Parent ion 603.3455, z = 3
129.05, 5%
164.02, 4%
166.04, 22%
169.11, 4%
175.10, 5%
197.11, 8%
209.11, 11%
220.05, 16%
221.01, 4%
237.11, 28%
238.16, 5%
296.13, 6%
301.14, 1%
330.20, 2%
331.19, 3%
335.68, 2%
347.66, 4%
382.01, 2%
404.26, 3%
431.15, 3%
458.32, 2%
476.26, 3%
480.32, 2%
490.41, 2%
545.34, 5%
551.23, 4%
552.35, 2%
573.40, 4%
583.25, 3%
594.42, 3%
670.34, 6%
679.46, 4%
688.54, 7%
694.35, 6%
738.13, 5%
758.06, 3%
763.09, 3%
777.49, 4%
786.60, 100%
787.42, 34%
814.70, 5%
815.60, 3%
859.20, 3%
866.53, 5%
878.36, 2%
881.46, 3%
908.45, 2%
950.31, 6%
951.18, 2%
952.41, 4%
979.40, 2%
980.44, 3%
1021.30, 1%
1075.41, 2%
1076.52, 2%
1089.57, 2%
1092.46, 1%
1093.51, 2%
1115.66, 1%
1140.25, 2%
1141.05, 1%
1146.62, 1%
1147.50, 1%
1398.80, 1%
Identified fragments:
175.10,y1
331.19,y2
166.04,y2++
694.35,y5
347.66,y5++
908.45,y7
738.13,y13++
786.60,y14++
237.11,b2
220.05,b2-NH3
209.11,a2
Best hit: VHPVVLAAIVDSFERR [99%]
Formula: C82H134N24O22
Intensity explained: 51%
Bonds covered: 6 of 15

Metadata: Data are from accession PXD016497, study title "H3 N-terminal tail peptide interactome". organism=Xenopus laevis. Recorded for this sample: material: egg extract; extract: biotinylated H3.3 N-terminal tail peptide pull-down, streptavidin beads. The peptides come from proteins digested with trypsin. The spectra come from Orbitrap Fusion, and fragmentation was by HCD. Fragment tolerance: 0.5 m/z.